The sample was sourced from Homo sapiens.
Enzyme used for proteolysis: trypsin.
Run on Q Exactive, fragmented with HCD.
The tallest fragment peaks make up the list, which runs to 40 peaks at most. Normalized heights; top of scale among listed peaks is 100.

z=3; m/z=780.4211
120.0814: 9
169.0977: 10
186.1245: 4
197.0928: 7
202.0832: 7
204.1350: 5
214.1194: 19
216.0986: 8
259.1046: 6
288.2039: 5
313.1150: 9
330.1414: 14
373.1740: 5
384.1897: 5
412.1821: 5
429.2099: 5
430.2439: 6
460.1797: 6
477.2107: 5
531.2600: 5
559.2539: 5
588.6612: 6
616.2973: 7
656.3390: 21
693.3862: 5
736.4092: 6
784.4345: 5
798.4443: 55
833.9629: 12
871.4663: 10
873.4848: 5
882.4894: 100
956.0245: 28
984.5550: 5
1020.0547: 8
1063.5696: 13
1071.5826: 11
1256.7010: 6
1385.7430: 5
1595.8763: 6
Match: VNSGAFPAPIEK(cam)SISKPEGTPR (0.90)
Modified residues: carbamidomethylation on K12 | Chemical formula: C103H167N29O33 | Monoisotopic mass: 2338.2281 Da | Precursor mass error: +5.7 ppm | Intensity explained: 85% | Bond coverage: 14 of 21 | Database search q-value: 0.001 | Measured neutral mass: 2338.241 Da | Order taken from the database: V1-N2, G4-A5, P9-I10, P17-E18, G19-R22
Assigned peaks:
120.0814: 9 [imm. F]
169.0977: 10 [internal-PA]
186.1245: 4 [a(2)]
197.0928: 7 [b(2)-NH3]
202.0832: 7 [internal-NS]
204.1350: 5 [unknown]
214.1194: 19 [b(2)]
216.0986: 8 [internal-SGA]
259.1046: 6 [internal-NSG]
288.2039: 5 [unknown]
313.1150: 9 [unknown]
330.1414: 14 [internal-NSGA]
373.1740: 5 [unknown]
384.1897: 5 [unknown]
412.1821: 5 [b(5)-NH3]
429.2099: 5 [b(5)]
430.2439: 6 [y(4)]
460.1797: 6 [unknown]
477.2107: 5 [unknown]
531.2600: 5 [unknown]
559.2539: 5 [b(6)-NH3]
588.6612: 6 [unknown]
616.2973: 7 [unknown]
656.3390: 21 [y(6)]
693.3862: 5 [unknown]
736.4092: 6 [unknown]
784.4345: 5 [y(7)]
798.4443: 55 [y(14)^2]
833.9629: 12 [y(15)^2]
871.4663: 10 [y(8)]
873.4848: 5 [y(16)-H2O^2]
882.4894: 100 [y(16)^2]
956.0245: 28 [y(17)^2]
984.5550: 5 [y(9)]
1020.0547: 8 [y(19)^2]
1063.5696: 13 [y(20)^2]
1071.5826: 11 [y(10)]
1256.7010: 6 [y(11)]
1385.7430: 5 [y(12)]
1595.8763: 6 [y(14)]